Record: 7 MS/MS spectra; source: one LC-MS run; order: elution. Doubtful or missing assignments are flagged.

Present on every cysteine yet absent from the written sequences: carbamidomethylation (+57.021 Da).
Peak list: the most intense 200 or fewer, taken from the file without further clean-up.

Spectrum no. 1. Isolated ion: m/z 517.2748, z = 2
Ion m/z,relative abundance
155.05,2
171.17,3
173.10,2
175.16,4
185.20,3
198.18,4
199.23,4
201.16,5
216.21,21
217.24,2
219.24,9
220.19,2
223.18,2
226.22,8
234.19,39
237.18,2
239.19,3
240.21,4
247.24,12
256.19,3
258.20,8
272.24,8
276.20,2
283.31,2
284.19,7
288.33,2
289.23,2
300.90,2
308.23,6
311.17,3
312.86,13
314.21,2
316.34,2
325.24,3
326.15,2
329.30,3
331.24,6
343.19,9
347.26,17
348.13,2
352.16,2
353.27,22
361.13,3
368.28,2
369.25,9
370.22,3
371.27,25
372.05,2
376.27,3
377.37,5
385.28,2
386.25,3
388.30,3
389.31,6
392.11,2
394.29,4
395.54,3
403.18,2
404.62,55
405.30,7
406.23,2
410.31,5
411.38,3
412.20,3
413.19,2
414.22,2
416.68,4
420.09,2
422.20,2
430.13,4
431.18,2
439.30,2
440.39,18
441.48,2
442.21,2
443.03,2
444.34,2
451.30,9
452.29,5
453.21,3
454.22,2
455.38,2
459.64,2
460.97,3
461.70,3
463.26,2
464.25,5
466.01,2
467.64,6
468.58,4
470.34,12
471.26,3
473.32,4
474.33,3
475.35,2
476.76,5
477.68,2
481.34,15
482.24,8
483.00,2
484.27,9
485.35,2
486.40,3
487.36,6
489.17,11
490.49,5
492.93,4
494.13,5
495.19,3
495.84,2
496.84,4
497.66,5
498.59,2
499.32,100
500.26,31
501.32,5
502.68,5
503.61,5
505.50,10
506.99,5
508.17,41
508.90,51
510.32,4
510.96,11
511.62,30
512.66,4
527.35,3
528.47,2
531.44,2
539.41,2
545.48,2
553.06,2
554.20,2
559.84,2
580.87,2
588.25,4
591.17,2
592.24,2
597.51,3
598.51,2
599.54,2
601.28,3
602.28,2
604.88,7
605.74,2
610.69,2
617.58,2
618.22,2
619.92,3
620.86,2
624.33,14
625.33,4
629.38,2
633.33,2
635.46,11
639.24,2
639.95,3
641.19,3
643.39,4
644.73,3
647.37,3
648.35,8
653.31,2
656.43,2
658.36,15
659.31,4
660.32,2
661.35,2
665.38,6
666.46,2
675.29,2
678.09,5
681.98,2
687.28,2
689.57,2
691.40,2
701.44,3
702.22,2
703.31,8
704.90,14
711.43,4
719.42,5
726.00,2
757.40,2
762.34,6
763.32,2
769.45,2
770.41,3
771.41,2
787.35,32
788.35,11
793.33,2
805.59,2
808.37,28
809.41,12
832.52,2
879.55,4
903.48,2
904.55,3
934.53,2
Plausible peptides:
- GPAPSPSAPPR | near certain
Formula: C45H72N14O14; Calculated mass: 1032.5352 Da; Bonds covered: 6 of 10; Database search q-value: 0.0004
Annotation: 155.05 is b(2), 175.16 is y(1), 272.24 is y(2), 312.86 is y(6)^2, 369.25 is y(3), 370.22 is y(3)+i, 404.62 is y(8)^2, 440.39 is y(4) or y(9)^2, 489.17 is b(6)-H2O or y(10)^2, 508.17 is p-H2O^2, 624.33 is y(6), 625.33 is y(6)+i, 665.38 is b(8), 666.46 is b(8)+i, 762.34 is b(9), 763.32 is b(9)+i, 808.37 is y(8), 809.41 is y(8)+i

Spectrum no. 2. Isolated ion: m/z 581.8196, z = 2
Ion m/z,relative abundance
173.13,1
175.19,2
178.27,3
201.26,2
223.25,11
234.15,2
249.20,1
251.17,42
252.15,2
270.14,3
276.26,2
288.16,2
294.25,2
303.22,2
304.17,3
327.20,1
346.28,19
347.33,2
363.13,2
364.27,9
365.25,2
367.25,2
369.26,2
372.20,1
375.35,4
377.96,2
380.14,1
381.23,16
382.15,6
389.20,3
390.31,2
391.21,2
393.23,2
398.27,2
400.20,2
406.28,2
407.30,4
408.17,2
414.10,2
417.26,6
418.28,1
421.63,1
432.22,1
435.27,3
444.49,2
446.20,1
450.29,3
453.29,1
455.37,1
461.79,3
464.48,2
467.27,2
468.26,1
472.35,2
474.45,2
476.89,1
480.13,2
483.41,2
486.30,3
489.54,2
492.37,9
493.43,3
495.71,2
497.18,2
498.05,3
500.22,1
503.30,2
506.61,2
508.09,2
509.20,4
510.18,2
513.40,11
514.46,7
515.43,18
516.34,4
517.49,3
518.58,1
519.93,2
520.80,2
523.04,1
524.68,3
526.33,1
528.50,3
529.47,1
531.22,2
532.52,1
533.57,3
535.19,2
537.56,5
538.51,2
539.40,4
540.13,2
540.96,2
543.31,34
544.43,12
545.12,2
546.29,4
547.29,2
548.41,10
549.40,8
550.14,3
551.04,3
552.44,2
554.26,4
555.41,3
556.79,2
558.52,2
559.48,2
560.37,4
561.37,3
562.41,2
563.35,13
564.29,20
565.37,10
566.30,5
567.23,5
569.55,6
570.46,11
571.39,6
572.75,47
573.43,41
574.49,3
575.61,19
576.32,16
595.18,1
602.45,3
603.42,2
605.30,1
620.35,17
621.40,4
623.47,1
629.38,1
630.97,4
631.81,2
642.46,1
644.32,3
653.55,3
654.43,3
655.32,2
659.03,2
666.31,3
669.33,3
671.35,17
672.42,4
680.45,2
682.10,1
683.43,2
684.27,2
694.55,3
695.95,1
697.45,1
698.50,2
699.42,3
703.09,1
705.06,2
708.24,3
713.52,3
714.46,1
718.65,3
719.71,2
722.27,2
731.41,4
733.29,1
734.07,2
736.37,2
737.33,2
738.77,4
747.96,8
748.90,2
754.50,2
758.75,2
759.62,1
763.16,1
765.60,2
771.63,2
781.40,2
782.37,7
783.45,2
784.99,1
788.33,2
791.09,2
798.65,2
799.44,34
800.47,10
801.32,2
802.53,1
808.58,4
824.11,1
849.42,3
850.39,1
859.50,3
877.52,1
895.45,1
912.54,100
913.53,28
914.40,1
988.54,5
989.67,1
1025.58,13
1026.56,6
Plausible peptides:
- HLLQQPAAER | near certain
Formula: C50H83N17O15; Calculated mass: 1161.6255 Da; Bonds covered: 7 of 9; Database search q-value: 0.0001
Annotation: 223.25 is a(2), 251.17 is b(2), 304.17 is y(2), 346.28 is b(3)-H2O, 364.27 is b(3), 365.25 is b(3)+i, 492.37 is b(4), 493.43 is b(4)+i, 513.40 is y(9)^2, 543.31 is y(5), 544.43 is y(5)+i, 572.75 is p-H2O^2, 602.45 is b(5)-H2O, 620.35 is b(5), 621.40 is b(5)+i, 671.35 is y(6), 672.42 is y(6)+i, 699.42 is b(6)-H2O, 782.37 is y(7)-NH3, 783.45 is y(7)-NH3+i, 799.44 is y(7), 800.47 is y(7)+i, 859.50 is b(8), 912.54 is y(8), 913.53 is y(8)+i, 988.54 is b(9), 989.67 is b(9)+i, 1025.58 is y(9), 1026.56 is y(9)+i

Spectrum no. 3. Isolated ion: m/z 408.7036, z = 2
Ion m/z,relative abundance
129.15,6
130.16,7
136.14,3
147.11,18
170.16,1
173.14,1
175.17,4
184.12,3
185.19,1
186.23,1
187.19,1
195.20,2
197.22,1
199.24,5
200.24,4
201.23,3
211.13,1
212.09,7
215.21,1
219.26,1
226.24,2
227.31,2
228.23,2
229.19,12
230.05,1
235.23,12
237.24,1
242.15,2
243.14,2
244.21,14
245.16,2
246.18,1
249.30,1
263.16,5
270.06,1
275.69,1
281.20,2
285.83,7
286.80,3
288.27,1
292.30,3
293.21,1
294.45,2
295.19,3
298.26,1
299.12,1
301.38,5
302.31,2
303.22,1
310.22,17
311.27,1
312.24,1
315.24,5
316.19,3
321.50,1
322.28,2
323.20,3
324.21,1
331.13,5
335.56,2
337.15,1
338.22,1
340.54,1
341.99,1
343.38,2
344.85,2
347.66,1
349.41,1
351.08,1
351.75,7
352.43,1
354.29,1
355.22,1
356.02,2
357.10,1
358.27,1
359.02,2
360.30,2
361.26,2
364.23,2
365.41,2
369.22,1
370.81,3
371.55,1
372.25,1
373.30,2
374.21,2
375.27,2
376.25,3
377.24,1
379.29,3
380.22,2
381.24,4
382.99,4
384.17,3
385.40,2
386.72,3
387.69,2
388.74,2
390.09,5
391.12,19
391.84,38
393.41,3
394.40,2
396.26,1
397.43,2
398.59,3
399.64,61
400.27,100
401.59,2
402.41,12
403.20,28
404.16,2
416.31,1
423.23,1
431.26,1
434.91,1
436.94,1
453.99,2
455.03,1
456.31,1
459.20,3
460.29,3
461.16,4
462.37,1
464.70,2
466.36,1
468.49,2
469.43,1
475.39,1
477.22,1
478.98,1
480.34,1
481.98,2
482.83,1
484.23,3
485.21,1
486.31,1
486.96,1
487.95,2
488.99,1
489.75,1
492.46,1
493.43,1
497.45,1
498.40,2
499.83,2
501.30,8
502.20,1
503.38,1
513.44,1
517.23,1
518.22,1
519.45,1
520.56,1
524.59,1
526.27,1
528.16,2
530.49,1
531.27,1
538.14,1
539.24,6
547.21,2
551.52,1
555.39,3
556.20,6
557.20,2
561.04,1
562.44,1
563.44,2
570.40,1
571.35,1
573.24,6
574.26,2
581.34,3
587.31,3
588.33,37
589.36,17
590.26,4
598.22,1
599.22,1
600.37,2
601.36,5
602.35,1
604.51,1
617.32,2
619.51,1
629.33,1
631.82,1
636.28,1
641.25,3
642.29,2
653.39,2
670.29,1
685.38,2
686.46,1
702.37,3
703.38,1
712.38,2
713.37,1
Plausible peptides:
- NNSWAPK | near certain
Formula: C36H53N11O11; Calculated mass: 815.3926 Da; Bonds covered: 6 of 6; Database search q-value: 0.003
Annotation: 129.15 is y(1)-H2O, 147.11 is y(1), 212.09 is b(2)-NH3, 229.19 is b(2), 244.21 is y(2), 315.24 is y(3), 399.64 is p-H2O^2, 501.30 is y(4), 556.20 is b(5)-NH3, 557.20 is b(5)-NH3+i, 573.24 is b(5), 574.26 is b(5)+i, 588.33 is y(5), 589.36 is y(5)+i, 685.38 is y(6)-NH3, 686.46 is y(6)-NH3+i, 702.37 is y(6), 703.38 is y(6)+i

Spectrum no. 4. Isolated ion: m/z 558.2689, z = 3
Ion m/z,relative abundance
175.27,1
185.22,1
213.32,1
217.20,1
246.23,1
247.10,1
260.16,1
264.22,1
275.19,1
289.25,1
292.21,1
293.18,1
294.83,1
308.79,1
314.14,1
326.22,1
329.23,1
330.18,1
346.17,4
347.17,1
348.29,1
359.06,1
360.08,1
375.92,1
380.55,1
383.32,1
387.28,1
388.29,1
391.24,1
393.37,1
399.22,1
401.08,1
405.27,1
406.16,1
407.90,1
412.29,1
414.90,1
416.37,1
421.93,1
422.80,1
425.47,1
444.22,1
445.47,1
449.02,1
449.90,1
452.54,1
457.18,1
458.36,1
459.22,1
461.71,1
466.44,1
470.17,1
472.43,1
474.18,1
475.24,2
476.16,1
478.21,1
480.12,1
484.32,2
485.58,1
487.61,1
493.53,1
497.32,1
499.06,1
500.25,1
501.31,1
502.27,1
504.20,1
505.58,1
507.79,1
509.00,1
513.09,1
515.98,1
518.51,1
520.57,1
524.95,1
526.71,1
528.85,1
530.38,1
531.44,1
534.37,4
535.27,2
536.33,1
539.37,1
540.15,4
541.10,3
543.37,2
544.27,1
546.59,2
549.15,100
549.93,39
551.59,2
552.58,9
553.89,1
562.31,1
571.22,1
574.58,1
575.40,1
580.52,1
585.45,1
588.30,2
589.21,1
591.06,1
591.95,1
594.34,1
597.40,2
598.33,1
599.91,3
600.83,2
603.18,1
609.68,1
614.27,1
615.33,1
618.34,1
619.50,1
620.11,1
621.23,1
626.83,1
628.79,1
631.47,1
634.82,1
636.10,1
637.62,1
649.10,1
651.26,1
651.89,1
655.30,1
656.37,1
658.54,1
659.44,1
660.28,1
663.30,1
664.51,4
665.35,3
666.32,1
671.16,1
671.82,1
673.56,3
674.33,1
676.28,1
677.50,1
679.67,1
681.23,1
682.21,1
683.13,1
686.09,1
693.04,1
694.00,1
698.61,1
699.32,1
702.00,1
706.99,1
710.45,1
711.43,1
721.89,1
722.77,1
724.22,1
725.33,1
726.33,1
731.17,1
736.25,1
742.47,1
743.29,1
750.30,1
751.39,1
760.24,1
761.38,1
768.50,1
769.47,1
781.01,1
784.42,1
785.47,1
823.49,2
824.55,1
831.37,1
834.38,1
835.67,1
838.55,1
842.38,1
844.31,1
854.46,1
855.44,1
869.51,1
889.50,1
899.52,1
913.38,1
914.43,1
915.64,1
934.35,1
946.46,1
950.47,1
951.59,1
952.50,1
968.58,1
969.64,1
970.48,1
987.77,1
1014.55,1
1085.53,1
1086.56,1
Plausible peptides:
- HLTM[Oxidation]DDLATALEGNR | toss-up
Annotation: 346.17 is y(3), 475.24 is y(4), 476.16 is y(4)+i, 534.37 is b(10)-H2O^2, 552.58 is p-H2O^3, 599.91 is b(11)^2, 664.51 is b(12)^2

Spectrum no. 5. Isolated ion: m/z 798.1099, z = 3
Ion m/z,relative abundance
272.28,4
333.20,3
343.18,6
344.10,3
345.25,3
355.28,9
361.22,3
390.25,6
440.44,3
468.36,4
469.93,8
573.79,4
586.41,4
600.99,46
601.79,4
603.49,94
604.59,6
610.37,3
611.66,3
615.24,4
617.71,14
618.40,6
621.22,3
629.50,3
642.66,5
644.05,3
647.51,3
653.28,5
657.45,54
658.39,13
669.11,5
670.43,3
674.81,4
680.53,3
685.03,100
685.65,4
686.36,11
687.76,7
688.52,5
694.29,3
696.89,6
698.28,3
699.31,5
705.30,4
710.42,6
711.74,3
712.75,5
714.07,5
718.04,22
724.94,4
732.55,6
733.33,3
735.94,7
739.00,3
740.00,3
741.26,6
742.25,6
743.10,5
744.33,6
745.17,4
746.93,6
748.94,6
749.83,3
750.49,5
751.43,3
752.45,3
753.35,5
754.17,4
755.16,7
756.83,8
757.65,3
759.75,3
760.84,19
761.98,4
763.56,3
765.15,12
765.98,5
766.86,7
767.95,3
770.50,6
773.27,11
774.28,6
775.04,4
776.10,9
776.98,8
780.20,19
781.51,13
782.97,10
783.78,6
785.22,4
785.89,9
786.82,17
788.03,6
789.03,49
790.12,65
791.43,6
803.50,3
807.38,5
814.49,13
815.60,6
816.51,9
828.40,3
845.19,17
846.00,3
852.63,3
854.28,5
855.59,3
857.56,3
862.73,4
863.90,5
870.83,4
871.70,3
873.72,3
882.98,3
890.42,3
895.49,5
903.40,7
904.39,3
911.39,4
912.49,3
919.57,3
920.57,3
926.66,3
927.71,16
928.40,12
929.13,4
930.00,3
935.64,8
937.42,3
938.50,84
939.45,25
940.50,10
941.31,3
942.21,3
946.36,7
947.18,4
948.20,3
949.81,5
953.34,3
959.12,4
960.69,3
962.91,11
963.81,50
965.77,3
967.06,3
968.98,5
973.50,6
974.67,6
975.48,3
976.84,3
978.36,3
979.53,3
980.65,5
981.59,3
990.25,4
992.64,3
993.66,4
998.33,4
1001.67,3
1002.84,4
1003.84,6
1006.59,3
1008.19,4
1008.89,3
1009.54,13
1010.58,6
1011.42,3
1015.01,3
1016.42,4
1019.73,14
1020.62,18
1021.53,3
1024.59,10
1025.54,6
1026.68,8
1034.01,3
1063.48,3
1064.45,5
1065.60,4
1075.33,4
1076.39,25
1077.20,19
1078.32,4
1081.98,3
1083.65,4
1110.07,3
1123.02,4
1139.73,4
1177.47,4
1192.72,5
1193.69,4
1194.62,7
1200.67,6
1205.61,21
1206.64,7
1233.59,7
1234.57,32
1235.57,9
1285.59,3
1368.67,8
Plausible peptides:
- IQLIAM[Oxidation]QPIPAPPAQHPVLADR | near certain
Formula: C108H178N30O29S; Calculated mass: 2391.3097 Da; Bonds covered: 10 of 21; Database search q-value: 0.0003
Annotation: 355.28 is b(3), 361.22 is y(3), 600.99 is y(11)^2, 670.43 is y(6), 685.03 is y(13)^2, 686.36 is b(6), 718.04 is y(20)^3, 790.12 is y(15)^2, 814.49 is b(7), 815.60 is b(7)+i, 845.19 is y(16)-H2O^2, 927.71 is y(17)^2, 962.91 is y(18)^2, 1019.73 is y(19)^2, 1024.59 is b(9), 1025.54 is b(9)+i, 1076.39 is y(20)^2, 1192.72 is b(11), 1193.69 is b(11)+i, 1200.67 is y(11), 1368.67 is y(13)

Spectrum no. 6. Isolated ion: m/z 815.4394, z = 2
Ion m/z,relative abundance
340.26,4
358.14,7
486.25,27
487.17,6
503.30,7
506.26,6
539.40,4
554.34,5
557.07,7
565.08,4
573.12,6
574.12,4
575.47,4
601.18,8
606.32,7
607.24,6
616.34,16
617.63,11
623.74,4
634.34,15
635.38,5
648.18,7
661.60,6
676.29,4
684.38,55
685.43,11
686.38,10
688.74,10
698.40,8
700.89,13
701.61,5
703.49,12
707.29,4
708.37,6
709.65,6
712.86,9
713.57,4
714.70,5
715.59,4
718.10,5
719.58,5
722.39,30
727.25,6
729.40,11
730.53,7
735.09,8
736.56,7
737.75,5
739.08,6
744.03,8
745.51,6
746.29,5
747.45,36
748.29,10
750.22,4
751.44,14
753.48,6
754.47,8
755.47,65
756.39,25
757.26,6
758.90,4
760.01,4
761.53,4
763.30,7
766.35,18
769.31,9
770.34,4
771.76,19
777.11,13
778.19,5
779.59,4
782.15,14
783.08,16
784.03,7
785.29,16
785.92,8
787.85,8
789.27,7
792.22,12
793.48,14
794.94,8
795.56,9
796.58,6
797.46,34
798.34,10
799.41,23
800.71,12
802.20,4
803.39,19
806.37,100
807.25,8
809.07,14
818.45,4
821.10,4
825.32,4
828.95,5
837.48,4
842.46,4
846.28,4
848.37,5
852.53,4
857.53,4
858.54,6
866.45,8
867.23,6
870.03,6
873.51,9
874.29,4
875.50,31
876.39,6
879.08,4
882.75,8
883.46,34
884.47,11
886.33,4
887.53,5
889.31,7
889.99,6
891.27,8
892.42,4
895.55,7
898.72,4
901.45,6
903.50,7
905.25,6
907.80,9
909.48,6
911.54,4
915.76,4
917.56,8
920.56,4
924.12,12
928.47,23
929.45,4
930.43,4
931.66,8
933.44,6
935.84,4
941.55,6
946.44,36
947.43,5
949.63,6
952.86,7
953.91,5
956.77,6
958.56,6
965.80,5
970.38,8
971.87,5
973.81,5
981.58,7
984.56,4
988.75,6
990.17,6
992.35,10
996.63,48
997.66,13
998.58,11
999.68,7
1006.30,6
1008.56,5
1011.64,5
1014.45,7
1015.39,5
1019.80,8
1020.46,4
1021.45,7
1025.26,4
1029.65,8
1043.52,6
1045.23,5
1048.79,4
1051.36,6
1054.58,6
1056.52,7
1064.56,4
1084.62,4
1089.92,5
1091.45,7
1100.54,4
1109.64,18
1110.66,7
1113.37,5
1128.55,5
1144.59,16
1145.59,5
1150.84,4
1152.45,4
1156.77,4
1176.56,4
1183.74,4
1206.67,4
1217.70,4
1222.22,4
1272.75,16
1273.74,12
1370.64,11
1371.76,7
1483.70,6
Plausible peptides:
- EEVYIIQAPTPEIK | near certain
Formula: C75H120N16O24; Calculated mass: 1628.8661 Da; Bonds covered: 9 of 13; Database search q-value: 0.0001
Annotation: 340.26 is b(3)-H2O, 358.14 is b(3), 486.25 is y(4), 487.17 is y(4)+i, 503.30 is b(4)-H2O, 606.32 is a(5), 616.34 is b(5)-H2O, 634.34 is b(5), 635.38 is b(5)+i, 684.38 is y(6), 685.43 is y(6)+i, 729.40 is b(6)-H2O, 730.53 is b(6)-H2O+i, 747.45 is b(6), 748.29 is b(6)+i, 755.47 is y(7), 756.39 is y(7)+i, 806.37 is p-H2O^2, 866.45 is y(8)-NH3, 875.50 is b(7), 876.39 is b(7)+i, 883.46 is y(8), 884.47 is y(8)+i, 928.47 is b(8)-H2O, 946.44 is b(8), 947.43 is b(8)+i, 996.63 is y(9), 997.66 is y(9)+i, 1043.52 is b(9), 1109.64 is y(10), 1110.66 is y(10)+i, 1144.59 is b(10), 1145.59 is b(10)+i, 1272.75 is y(11), 1273.74 is y(11)+i, 1370.64 is b(12)

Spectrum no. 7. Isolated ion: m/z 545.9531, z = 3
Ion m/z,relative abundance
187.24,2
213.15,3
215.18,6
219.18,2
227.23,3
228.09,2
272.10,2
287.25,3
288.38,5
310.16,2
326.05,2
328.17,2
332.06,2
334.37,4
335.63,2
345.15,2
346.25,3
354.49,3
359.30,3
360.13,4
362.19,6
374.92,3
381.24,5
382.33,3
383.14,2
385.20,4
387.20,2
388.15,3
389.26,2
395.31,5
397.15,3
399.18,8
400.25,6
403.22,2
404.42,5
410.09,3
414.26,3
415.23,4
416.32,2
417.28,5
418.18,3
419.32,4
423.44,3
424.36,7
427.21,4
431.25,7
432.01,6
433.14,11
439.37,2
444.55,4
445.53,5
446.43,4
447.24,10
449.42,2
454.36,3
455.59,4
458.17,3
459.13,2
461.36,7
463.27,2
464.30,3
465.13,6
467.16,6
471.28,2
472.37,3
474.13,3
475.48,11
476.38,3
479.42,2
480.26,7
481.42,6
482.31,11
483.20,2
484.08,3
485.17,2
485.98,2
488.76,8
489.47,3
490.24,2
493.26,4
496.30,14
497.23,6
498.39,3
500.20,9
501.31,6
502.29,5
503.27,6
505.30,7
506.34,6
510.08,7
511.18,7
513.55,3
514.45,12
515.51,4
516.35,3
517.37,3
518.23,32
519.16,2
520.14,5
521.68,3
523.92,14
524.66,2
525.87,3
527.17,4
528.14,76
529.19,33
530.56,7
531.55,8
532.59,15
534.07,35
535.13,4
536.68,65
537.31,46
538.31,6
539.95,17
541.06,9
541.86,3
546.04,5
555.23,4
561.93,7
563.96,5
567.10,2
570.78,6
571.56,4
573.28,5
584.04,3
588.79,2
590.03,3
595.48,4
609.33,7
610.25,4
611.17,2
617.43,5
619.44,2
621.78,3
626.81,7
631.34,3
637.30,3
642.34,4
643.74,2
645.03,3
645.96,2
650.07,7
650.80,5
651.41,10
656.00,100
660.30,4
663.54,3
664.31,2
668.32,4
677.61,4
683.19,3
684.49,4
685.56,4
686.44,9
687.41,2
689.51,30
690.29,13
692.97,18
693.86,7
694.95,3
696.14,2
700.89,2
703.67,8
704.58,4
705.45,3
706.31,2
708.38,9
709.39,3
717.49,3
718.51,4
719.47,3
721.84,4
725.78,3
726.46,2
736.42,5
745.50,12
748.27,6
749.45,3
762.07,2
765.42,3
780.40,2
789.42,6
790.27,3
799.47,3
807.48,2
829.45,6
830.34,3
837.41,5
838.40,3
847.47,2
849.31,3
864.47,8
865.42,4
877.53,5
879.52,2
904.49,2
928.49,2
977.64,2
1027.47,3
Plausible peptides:
- ETGDGIILEVLDAYK | very likely
Formula: C73H118N16O26; Calculated mass: 1634.8403 Da; Bonds covered: 8 of 14; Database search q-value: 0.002
Annotation: 403.22 is b(4), 496.30 is y(4), 497.23 is y(4)+i, 514.45 is b(10)^2, 532.59 is y(9)^2, 539.95 is p-H2O^3, 573.28 is b(6), 686.44 is b(7), 687.41 is b(7)+i, 703.67 is y(13)^2, 708.38 is y(6), 709.39 is y(6)+i, 799.47 is b(8), 928.49 is b(9)

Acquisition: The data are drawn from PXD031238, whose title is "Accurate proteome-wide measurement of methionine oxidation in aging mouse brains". Species of origin: Mus musculus. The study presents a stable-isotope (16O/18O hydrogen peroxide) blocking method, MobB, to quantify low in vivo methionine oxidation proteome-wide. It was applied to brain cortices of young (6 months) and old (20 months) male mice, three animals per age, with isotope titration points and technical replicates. Recorded for this sample: strain: C57BL/6; material: brain cortex. Enzyme: trypsin. Mass spectrometer Orbitrap Fusion Lumos, fragmentation CID. Fragments were measured at unit resolution, so match them within 0.5 m/z.